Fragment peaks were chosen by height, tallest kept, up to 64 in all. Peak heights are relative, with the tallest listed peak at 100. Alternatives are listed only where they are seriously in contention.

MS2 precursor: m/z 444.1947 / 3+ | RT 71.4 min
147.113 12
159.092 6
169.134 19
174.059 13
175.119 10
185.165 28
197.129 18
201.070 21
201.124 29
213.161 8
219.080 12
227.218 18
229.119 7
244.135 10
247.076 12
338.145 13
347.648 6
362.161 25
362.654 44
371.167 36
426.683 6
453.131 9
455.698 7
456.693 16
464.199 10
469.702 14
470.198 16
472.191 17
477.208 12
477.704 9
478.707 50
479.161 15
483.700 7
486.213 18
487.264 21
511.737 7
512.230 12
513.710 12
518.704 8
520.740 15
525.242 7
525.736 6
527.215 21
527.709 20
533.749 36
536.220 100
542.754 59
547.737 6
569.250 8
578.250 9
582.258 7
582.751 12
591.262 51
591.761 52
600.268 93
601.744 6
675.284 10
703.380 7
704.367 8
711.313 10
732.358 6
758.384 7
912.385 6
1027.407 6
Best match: MDLTEPPFSQK plus a calcium ion in place of two protons (+37.947 Da), site not determined, 0.90
Neutral mass: 1329.562 Da
Fragment annotation:
ion	m/z
y(1)	147.11
y(6)	703.38
y(8)++	486.21
y(9)++	542.75
y(10)++	600.27
b(2)	247.08
y(7)-H2O++	426.68
y(8)-H2O++	477.21
y(8)-NH3++	477.70
y(9)-H2O++	533.75
y(10)-H2O++	591.26
y(10)-NH3++	591.76
a(2)	219.08

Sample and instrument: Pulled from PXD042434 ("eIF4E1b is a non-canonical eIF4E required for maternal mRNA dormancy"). The specimen is from Danio rerio. Digestion: trypsin. Fragment ions were generated by HCD.